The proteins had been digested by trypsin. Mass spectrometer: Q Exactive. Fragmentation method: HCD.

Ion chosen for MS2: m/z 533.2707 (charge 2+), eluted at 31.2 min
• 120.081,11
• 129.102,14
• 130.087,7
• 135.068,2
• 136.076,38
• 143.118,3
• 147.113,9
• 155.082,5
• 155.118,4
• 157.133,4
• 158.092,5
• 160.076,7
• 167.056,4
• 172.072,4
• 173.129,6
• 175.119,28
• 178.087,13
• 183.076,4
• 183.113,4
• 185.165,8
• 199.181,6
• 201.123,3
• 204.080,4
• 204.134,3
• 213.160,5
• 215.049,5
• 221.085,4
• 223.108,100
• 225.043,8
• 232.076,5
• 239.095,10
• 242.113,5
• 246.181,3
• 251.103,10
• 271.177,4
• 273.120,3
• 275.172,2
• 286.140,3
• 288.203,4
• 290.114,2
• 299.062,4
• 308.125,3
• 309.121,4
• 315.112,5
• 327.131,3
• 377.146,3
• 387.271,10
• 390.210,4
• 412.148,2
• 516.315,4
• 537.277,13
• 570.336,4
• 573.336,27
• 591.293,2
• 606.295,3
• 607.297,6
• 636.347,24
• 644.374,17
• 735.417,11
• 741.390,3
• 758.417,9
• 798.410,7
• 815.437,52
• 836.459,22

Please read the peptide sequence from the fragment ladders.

Converting the precursor at m/z 533.2707 (2+) to neutral mass gives 1064.527 Da.

Stepping through the y ions from the C-terminus, beginning from water plus a proton (19.018):
y1 175.119: +156.101 = R
y2 288.203: +113.084 = L/I
y3 387.271: +99.068 = V
y4 516.315: +129.044 = E
y5 573.336: +57.021 = G
y6 644.374: +71.038 = A
y7 758.417: +114.043 = N
y8 815.437: +57.020 = G
Last y -> MH+ (whole peptide): 250.10 = a mass that would fit S + Y

Reading the b ions from the N-terminus, with a proton (1.007) as the start:
b2 251.103: +250.096 = a mass that would fit S + Y
b3 308.125: +57.022 = G

Putting the steps together: (250.096 Da)GNAGEVLR. This is not a full sequence. Any L could be I.

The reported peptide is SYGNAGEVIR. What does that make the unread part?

250.096 = SY (calculated 250.095)
Total: 1064.525 Da calculated, 1064.527 Da from the precursor.

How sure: firm
Peak identities: 136.08: imm Y, 158.09: y(1)-NH3, 172.07: internal-GN, 175.12: y(1), 185.17: internal-VI-CO, 213.16: internal-VI, 223.11: a(2), 251.10: b(2), 271.18: y(2)-NH3, 286.14: internal-GEV, 288.20: y(2), 290.11: b(3)-H2O, 308.13: b(3), 387.27: y(3), 516.32: y(4), 573.34: y(5), 644.37: y(6), 741.39: y(7)-NH3, 758.42: y(7), 798.41: y(8)-NH3, 815.44: y(8)